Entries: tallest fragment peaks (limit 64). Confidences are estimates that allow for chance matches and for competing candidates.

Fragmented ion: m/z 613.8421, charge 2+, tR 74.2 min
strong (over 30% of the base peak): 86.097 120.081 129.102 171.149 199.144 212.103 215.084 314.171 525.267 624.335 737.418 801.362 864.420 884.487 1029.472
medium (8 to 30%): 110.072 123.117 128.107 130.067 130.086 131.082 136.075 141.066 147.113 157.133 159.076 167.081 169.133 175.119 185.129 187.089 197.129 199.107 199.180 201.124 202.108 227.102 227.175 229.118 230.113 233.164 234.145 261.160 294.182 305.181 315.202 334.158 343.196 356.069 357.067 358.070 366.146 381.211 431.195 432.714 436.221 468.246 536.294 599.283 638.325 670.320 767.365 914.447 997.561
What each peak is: 86.097 = immonium L/I, 120.081 = immonium F, 129.102 = y1-H2O, 130.086 = y1-NH3, 131.082 = a2, 141.066 = b2-H2O, 147.113 = y1, 157.133 = int(AL-CO), 159.076 = b2, 185.129 = int(AL), 212.103 = b3-H2O, 230.113 = b3, 233.164 = int(LF-CO), 261.160 = int(LF), 294.182 = y2, 315.202 = a4, 343.196 = b4, 381.211 = y3, 468.246 = y4, 525.267 = y5, 624.335 = y6, 737.418 = y7, 884.487 = y8, 997.561 = y9
Best hit: GTALFLVGSSFK, probability 0.99
Mods: none; Monoisotopic mass: 1225.6707 Da; Matched intensity: 47%; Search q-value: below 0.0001; Protein: Protein mono-ADP-ribosyltransferase PARP14 (Parp14, Q2EMV9); Protein's organism: Mus musculus; Measured neutral mass: 1225.670 Da; Residues whose order the peaks leave open: G1-T2

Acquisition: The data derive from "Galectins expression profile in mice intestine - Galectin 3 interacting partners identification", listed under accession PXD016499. In terms of species, the sample is from Mus musculus. Sample details: strain: C57BL/6; material: jejunum enterocytes. Proteolytic enzyme: trypsin. Fragmentation type: HCD.